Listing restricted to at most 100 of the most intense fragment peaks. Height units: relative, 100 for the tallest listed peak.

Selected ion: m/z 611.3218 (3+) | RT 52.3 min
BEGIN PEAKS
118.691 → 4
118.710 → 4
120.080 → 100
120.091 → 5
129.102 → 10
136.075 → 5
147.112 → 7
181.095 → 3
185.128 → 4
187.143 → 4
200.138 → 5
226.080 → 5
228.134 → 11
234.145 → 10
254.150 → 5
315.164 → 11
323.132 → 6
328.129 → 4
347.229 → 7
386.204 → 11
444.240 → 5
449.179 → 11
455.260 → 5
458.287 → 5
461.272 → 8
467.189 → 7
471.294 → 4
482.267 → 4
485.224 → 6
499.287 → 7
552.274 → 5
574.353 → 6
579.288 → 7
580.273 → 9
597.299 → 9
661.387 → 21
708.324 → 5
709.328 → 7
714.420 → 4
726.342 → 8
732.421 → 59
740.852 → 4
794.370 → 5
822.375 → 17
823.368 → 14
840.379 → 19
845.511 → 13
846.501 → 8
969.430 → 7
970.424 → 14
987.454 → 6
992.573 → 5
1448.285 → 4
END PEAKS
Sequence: QPNSGIENFLASLNISK
Estimated probability: 99%
Could also be: none found
Matched intensity: 79%
Bonds covered: 11 of 16
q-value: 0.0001
Order not shown by the fragments: Q1-I6
Peak labels: 120.080 imm(F) | 129.102 y1-H2O | 147.112 y1 | 185.128 LA internal | 200.138 LN-CO internal | 228.134 LN internal | 234.145 y2 | 315.164 SLN internal | 323.132 b3-NH3 | 347.229 y3 | 386.204 ASLN internal | 444.240 y4-NH3 | 461.272 y4 | 467.189 b5-NH3 | 574.353 y5 | 579.288 b6-H2O | 580.273 b6-NH3 | 597.299 b6 | 661.387 y6 | 708.324 b7-H2O | 714.420 y7-H2O | 726.342 b7 | 732.421 y7 | 822.375 b8-H2O | 823.368 b8-NH3 | 840.379 b8 | 845.511 y8 | 969.430 b9-H2O | 970.424 b9-NH3 | 987.454 b9 | 992.573 y9

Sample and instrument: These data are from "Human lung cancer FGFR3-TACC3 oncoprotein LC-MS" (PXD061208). The biological material was derived from Homo sapiens. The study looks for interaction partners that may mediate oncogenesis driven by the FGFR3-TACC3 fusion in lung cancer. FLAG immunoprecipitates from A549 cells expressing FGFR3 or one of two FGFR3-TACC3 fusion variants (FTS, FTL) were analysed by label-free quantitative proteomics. Conditions of this sample: strain: A549; material: cell lysate immunoprecipitate; genotype: FGFR3 overexpression; extract: anti-FLAG immunoprecipitation. Proteins were proteolysed with trypsin. Fragment spectra were generated by HCD and measured on Orbitrap Exploris 480.